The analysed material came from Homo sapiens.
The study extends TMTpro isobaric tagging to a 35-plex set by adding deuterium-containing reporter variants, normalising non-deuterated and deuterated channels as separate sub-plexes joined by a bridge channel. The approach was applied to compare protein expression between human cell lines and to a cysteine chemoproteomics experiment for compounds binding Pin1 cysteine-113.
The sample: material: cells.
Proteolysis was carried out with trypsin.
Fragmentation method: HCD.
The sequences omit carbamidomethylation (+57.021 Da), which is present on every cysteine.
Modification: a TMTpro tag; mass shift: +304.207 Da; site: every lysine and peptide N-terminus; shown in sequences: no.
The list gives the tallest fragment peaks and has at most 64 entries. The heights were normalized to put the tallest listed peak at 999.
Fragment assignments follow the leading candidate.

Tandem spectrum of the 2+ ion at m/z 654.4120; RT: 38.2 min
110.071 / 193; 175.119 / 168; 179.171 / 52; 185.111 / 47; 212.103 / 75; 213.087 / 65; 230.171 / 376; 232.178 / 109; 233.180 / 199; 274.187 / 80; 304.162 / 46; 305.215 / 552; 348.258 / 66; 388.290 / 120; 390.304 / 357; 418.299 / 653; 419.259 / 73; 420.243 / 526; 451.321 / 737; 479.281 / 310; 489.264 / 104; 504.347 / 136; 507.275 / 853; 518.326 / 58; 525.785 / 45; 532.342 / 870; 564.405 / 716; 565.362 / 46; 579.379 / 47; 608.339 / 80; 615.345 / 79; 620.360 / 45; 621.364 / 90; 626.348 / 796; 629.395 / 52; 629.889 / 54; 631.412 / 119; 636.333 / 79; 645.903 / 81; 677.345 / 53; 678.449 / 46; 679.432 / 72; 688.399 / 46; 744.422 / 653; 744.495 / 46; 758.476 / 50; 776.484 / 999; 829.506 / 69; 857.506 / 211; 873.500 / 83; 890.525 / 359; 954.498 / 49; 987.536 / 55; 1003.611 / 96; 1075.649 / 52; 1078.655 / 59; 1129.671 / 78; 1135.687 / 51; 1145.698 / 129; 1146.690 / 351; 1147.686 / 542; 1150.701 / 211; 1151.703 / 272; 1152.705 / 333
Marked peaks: 451.321 is y_1+, 776.484 is y_4+, 890.525 is y_6+, 418.299 is b_1+, 532.342 is b_3+, 857.506 is b_6+, 758.476 is y_4-H2O+, 873.500 is y_6-NH3+, 390.304 is a_1+, 504.347 is a_3+, 829.506 is a_6+, 645.903 is p-NH3++, 305.215 is whole tag
Assignment: IGGDLPK
Probability correct: 30%
Close rivals: IIGGDPK (prob. 10%); IGGDPLK (prob. 5%)